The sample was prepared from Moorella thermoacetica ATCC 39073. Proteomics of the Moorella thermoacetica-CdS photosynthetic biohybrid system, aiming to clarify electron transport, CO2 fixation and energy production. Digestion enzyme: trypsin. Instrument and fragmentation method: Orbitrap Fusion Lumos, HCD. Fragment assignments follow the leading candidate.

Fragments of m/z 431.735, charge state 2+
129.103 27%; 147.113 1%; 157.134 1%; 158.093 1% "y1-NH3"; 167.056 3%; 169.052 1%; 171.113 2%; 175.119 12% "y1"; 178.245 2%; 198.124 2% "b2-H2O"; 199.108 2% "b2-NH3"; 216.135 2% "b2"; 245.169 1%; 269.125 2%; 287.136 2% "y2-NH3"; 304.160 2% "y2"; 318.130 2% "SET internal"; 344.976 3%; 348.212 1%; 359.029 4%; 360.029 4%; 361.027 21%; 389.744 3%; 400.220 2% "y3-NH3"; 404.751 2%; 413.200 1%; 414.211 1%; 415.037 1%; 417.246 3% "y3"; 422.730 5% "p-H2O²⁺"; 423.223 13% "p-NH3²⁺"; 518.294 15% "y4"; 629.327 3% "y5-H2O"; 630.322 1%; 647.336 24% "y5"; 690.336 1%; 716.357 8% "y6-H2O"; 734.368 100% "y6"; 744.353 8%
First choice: KSETLER (0.99)
Modifications: none
Calculated monoisotopic mass: 861.4556 Da
Cleavages seen: 6 of 6
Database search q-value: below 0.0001
Neutral mass: 861.455 Da